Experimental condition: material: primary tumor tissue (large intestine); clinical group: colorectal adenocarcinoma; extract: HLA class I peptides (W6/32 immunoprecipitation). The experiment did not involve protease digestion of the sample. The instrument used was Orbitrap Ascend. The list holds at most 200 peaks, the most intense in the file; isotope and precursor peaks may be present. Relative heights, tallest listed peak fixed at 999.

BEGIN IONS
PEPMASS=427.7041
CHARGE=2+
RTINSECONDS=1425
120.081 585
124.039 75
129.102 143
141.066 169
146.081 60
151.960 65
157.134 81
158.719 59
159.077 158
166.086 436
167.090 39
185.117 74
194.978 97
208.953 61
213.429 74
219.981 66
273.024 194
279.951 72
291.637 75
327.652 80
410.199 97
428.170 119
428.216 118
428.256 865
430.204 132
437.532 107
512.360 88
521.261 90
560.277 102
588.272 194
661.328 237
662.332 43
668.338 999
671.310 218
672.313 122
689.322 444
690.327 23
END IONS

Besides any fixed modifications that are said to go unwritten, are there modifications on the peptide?
No.

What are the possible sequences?
GESRASTF
Confidence in the match: 98%

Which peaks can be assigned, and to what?
668.338,y(6)
120.081,F immonium
689.322,b(7)
166.086,y(1)
661.328,a(7)
671.310,b(7)-18
588.272,b(6)
159.077,a(2)
430.204,b(4)
672.313,b(7)-18 13C
560.277,a(6)
662.332,a(7) 13C
167.090,y(1) 13C
690.327,b(7) 13C

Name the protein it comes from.
Protein kinase C delta type (PRKCD, Q05655), residues 501 to 508.